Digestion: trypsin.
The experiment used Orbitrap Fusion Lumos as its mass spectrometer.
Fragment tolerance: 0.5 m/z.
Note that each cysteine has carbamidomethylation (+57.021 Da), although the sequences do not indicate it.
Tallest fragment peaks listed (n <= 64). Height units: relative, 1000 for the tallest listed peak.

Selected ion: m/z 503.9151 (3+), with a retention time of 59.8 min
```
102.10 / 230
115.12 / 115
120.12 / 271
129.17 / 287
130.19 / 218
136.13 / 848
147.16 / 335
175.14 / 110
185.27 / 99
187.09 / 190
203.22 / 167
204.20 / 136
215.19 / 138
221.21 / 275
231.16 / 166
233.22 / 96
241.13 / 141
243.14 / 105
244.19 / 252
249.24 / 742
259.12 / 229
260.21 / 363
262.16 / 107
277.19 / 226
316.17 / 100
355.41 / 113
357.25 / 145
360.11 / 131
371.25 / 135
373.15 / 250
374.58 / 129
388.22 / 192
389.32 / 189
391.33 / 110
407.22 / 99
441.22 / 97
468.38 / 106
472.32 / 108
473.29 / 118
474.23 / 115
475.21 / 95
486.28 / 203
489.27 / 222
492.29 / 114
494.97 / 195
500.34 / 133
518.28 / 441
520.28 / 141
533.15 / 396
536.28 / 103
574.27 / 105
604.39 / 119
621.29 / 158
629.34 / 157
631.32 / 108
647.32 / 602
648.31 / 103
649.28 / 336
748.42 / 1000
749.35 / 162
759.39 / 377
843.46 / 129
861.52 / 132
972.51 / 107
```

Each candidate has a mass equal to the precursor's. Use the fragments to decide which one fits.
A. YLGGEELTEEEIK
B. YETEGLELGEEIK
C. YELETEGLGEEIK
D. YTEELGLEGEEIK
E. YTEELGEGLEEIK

Answer: A
Ion types: b and y; matched: 13 for A, 5 for B, 6 for C, 5 for D and 7 for E.

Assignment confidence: almost certain
Interpreted peaks: {"imm. Y": 136.13, "y1": 147.16, "y2-NH3": 243.14, "a2": 249.24, "b2-H2O": 259.12, "y2": 260.21, "b2": 277.19, "b3-H2O or b6-H2O++": 316.17, "y3-H2O": 371.25, "b4": 391.33, "a5": 492.29, "y4-H2O": 500.34, "y4": 518.28, "b5": 520.28, "y5-H2O": 629.34, "b6-H2O": 631.32, "y5": 647.32, "y5 isotope": 648.31, "b6": 649.28, "y6": 748.42, "y6 isotope": 749.35, "y7": 861.52}